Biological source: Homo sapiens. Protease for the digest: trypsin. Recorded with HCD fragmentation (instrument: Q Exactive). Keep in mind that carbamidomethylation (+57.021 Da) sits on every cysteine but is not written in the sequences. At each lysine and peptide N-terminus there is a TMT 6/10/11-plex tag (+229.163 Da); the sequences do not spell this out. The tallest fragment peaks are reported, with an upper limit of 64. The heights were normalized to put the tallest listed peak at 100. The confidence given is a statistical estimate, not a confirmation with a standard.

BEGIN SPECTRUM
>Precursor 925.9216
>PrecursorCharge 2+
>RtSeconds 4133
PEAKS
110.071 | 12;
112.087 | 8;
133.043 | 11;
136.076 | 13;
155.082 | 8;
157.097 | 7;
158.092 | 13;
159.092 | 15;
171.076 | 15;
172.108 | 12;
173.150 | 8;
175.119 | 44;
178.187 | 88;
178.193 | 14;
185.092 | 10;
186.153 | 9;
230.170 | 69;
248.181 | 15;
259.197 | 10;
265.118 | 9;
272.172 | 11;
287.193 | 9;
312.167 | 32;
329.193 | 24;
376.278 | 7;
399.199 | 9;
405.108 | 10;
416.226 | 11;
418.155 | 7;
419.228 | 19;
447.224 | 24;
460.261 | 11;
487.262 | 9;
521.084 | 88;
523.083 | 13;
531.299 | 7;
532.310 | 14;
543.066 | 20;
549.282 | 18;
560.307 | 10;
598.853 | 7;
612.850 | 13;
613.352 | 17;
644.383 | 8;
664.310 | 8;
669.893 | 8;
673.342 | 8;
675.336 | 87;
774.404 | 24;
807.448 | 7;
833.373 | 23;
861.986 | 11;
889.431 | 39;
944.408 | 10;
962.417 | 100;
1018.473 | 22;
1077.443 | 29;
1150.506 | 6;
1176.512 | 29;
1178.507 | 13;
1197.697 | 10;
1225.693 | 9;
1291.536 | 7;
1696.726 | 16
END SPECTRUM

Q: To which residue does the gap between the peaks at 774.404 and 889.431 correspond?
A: A difference of 115.027 is observed; it matches asparagine (N) with deamidation, residue mass 115.027.

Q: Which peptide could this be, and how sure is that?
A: GCIDVN(deam)ECWASPGR, 0.99

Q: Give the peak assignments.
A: 112.087 [imm(R-NH3)]; 133.043 [imm(C(cam))]; 155.082 [PG internal]; 157.097 [SP-CO internal]; 158.092 [y1-NH3]; 159.092 [imm(W)]; 175.119 [y1]; 185.092 [SP internal]; 230.170 [tag ion]; 259.197 [a1]; 287.193 [b1]; 312.167 [y3-NH3]; 329.193 [y3]; 399.199 [y4-NH3]; 405.108 [N(deam)EC internal]; 416.226 [y4]; 418.155 [CWA internal]; 419.228 [a2]; 447.224 [b2]; 487.262 [y5]; 532.310 [a3]; 560.307 [b3]; 673.342 [y6]; 675.336 [b4]; 774.404 [b5]; 833.373 [y7]; 889.431 [b6]; 944.408 [y8-H2O]; 962.417 [y8]; 1018.473 [b7]; 1077.443 [y9]; 1150.506 [a8]; 1176.512 [y10]; 1178.507 [b8]; 1291.536 [y11]

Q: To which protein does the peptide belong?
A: Fibulin-2 (FBLN2, P98095), residues 898 to 911.